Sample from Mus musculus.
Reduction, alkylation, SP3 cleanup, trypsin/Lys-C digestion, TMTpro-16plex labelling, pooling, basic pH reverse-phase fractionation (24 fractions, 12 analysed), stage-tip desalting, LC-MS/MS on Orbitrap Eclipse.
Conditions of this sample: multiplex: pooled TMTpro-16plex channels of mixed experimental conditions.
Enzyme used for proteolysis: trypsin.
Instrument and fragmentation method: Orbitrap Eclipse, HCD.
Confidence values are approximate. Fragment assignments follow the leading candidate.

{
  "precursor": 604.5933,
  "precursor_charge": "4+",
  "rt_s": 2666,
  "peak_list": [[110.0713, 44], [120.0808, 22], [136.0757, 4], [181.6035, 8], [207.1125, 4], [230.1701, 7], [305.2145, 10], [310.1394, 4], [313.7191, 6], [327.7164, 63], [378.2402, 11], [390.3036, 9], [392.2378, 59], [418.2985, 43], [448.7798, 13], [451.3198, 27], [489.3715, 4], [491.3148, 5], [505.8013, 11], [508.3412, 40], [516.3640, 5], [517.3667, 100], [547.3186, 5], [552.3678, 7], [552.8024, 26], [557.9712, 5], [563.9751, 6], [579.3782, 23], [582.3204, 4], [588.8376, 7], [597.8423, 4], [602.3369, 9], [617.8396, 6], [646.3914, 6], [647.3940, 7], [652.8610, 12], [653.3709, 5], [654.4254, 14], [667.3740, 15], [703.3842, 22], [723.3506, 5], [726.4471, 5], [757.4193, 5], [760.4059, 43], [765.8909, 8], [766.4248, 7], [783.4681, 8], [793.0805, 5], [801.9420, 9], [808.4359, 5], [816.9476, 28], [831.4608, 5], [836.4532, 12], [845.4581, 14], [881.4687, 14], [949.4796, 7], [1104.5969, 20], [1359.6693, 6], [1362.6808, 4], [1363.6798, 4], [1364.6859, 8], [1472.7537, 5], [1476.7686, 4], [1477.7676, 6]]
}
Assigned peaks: none
Top candidate: not identified
Precursor neutral mass: 2414.344 Da